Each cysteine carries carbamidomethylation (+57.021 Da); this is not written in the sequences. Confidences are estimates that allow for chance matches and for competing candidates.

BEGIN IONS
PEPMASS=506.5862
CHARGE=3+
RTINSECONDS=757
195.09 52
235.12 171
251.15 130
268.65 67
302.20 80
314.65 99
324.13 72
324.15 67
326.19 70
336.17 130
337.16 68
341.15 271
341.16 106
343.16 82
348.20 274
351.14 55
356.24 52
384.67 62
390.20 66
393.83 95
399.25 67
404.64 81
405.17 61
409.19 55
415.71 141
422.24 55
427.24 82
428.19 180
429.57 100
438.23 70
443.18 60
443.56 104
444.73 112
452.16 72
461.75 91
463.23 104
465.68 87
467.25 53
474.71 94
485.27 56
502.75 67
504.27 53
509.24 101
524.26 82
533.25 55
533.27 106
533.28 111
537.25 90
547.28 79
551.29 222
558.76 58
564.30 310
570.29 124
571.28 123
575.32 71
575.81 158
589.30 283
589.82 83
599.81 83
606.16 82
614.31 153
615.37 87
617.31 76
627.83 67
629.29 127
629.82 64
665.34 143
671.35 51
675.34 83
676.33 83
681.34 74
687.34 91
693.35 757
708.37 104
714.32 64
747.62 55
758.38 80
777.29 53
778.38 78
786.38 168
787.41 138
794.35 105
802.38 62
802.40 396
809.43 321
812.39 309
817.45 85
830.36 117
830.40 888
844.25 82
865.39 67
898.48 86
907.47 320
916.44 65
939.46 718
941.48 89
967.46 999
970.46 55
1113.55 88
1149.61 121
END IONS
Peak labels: 341.15: y3 +HGQ, 551.29: y5 +PL, 681.34: y11^2, 427.24: b4, 564.30: b5 +H, 693.35: b6 +E, 830.40: b7 +H, 415.71: b7^2, 967.46: b8 +H, 589.30: b10^2 +PL, 324.13: y3-NH3, 336.17: y6-NH3^2, 537.25: y9-H2O^2, 547.28: b5-NH3, 675.34: b6-H2O, 676.33: b6-NH3, 812.39: b7-H2O, 399.25: a4, 665.34: a6, 939.46: a8
Peptide matches: {"GVNRHEHHPLHGQ": "firm"}
Elemental formula: C64H96N26O18 | Intensity explained: 42% | Species: Escherichia coli | Order taken from the database: G1-V2, N3-R4, P9-L10, H11-Q13

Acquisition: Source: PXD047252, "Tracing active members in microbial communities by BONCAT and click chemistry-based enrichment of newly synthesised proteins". Species listed for the study: Saccharomyces cerevisiae and Escherichia coli str. K-12 substr. W3110. Protein cleavage by trypsin. Spectra from Bruker Daltonics timsTOF series.